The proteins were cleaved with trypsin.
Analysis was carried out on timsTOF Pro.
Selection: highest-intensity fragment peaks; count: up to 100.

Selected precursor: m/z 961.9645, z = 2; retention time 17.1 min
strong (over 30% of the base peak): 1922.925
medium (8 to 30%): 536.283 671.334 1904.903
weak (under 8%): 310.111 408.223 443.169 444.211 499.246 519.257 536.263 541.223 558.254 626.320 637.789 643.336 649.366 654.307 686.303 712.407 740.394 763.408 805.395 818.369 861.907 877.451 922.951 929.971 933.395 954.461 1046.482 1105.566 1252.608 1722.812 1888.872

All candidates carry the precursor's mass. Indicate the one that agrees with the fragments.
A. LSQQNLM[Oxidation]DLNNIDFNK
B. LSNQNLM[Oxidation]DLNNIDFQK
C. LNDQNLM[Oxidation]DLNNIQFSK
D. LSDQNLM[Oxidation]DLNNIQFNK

LSDQNLM[Oxidation]DLNNIQFNK, option D. How many b and y ions does each candidate match? 3 for A, 2 for B, 0 for C and 15 for D.

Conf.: 99%
Interpreted peaks:
408.22  y3
536.28  y4
649.37  y5
763.41  y6
877.45  y7
1105.57  y9
1252.61  y10
1722.81  y14
861.91  y14^2
444.21  b4
558.25  b5
671.33  b6
818.37  b7
933.40  b8
1046.48  b9
519.26  y4-NH3
541.22  b5-NH3
654.31  b6-NH3
643.34  a6
929.97  p-CH4SO^2
1922.93  p